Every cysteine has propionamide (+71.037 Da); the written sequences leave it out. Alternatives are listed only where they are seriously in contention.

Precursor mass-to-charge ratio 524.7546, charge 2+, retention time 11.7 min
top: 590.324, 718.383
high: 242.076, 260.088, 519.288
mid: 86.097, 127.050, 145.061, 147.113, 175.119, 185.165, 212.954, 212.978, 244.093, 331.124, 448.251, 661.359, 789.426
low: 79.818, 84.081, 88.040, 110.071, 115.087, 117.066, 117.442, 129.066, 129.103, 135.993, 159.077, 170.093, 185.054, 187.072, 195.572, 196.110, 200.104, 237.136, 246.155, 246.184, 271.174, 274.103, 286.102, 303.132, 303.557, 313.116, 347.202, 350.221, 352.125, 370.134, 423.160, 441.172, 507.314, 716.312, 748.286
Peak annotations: 88.040 imm D, 117.066 a2+, 127.050 b2-H2O+, 129.066 int(AG), 145.061 b2+, 159.077 int(DA-CO), 175.119 y1+, 187.072 int(DA), 200.104 int(AGA), 242.076 b3-H2O+, 244.093 int(DAG), 246.155 y2+, 260.088 b3+, 274.103 int(SDA), 303.132 a4+, 313.116 b4-H2O+, 331.124 b4+, 347.202 y3+, 370.134 b5-H2O+, 441.172 b6-H2O+, 448.251 y4+, 519.288 y5+, 590.324 y6+, 661.359 y7+, 718.383 y8+, 789.426 y9+
Sequence: GSDAGAAATTAR (firm)
Calculated monoisotopic mass: 1047.4945 Da | Error: +0.1 ppm | Intensity explained: 75% | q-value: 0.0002 | Protein's organism: Bos taurus

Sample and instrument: The sample material stems from Bos taurus. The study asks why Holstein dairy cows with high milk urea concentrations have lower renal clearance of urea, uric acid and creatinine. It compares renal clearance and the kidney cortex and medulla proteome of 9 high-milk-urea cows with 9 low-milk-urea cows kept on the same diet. Recorded for this sample: strain: German Holstein; material: kidney cortex and medulla; medium: total mixed ration, 15% crude protein. The proteins were cleaved with trypsin. For these measurements the instrument was Q Exactive HF.